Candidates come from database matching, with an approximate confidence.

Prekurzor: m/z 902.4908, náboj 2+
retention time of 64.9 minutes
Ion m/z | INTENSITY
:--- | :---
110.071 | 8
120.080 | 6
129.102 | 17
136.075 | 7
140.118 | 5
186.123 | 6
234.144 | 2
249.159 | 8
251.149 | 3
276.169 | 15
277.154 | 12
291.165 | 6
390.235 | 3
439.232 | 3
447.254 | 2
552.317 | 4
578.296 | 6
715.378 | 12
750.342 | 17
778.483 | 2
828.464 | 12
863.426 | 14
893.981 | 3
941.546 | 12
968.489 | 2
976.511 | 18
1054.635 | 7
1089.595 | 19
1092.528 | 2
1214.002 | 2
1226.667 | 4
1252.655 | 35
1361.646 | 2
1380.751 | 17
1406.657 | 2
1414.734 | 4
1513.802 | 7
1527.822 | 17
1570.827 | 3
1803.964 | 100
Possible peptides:
1. YIFKYIIIGDMGVGKS, confident
Modified residues: none
Chemical formula: C86H134N18O22S
Explained intensity: 89%
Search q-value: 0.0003
Species: Bos taurus
Neutral mass: 1802.967 Da
Stretches of unproven order: Y1-I2, G9-D10, K15-S16
Ions assigned:
precursor: 1803.96
y12: 1252.66
y11: 1089.60
y10: 976.51
y14: 1527.82
y13: 1380.75
y8: 750.34
FK internal: 276.17
y9: 863.43
b7: 941.55
b2: 277.15
b6: 828.46
b5: 715.38
a2: 249.16
b8: 1054.64
Imm-Y: 136.08
b13: 1513.80
y6: 578.30
Imm-F: 120.08
GK internal: 186.12
y3: 291.17
b12: 1414.73
b4: 552.32
b10: 1226.67
y4: 390.24
FKY internal: 439.23
b14: 1570.83
precursor-NH3^2+: 893.98
y5: 447.25
y2: 234.14

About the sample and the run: organism=Bos taurus. Cell lysis, BoLA-I depletion then BoLA-DR immunoaffinity capture (ILA-21), acid elution, RP-HPLC fractionation with odd/even pooling; nanoLC-MS/MS on PepMap C18, HCD top20 on Orbitrap Fusion Lumos or Q Exactive HF-X. Enzyme: none (no digestion step).